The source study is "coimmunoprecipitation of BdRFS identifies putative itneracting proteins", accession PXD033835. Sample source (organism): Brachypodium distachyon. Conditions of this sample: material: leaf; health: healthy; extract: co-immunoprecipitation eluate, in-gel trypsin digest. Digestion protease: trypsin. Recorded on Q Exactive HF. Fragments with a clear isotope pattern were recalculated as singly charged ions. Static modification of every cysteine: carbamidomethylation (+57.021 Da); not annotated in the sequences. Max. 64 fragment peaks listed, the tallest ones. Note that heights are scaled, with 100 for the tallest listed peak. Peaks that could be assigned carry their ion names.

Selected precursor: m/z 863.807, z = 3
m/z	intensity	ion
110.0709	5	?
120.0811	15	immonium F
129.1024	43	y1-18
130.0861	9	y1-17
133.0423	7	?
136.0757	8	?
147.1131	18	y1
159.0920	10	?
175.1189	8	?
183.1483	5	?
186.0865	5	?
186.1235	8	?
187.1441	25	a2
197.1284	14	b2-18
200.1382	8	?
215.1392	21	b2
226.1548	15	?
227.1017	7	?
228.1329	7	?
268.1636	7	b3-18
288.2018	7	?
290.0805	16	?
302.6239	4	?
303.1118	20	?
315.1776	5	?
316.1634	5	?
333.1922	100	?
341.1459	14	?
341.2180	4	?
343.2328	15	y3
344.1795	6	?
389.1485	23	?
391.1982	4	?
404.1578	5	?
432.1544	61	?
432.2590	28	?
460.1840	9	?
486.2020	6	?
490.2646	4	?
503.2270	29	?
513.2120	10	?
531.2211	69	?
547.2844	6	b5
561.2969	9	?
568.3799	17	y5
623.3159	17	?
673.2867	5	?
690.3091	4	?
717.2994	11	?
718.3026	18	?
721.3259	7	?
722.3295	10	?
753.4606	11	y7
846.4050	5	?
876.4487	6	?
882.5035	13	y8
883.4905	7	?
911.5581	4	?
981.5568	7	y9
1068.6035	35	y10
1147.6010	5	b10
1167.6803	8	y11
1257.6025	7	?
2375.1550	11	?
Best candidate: ITANFPFKVEFQVSVEGQPKPVK (99%)
Formula: C122H189N29O33 | Theoretical neutral mass: 2588.4003 Da | Cleavages seen: 11 of 22 | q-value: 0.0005 | Source protein: Ferredoxin thioredoxin reductase alpha chain domain-containing protein (LOC100826761, I1IBY2) | Protein positions: 116-138 | Species: Brachypodium distachyon